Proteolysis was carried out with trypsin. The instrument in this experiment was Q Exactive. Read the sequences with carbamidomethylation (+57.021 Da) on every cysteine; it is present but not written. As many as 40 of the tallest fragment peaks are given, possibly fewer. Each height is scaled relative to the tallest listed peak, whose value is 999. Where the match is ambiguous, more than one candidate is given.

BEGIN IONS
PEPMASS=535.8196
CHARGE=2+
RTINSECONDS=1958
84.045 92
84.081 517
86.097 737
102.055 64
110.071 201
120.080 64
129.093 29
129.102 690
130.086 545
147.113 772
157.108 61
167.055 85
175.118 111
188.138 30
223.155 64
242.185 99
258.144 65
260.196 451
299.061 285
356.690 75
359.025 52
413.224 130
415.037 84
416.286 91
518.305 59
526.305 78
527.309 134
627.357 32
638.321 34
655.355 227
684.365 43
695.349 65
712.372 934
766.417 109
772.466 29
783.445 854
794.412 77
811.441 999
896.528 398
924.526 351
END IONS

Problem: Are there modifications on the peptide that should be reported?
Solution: No, nothing to report.

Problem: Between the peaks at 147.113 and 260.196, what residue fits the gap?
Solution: The gap comes to 113.083. The residue that fits is leucine or isoleucine (L/I), residue mass 113.084.

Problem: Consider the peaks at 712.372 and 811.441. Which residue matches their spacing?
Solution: Measured gap 99.069 versus residue mass 99.068: a match to valine (V).

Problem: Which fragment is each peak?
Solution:
147.11 y1
260.20 y2
416.29 y4
413.22 b3
526.31 b4
655.36 b5
712.37 b6
356.69 b6^2
811.44 b7
924.53 b8
129.10 y1-H2O
130.09 y1-NH3
242.19 y2-H2O
638.32 b5-NH3
695.35 b6-NH3
794.41 b7-NH3
627.36 a5
783.45 a7
896.53 a8
527.31 parent-NH3^2
84.05 imm. E-H2O
84.08 imm. K-NH3
86.10 imm. L/I
102.06 imm. E

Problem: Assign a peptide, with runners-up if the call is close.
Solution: RQQLEGVLK
Probability correct: 99%

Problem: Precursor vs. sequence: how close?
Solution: That is an error of +0.2 ppm, since the calculated m/z is 535.8195.

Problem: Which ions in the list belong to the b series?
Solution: b3, b4, b5, b6, b7 and b8.

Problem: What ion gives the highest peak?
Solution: The signal at m/z 811.441 is annotated b7: the first 7 residues (RQQLEGV), charge 1+.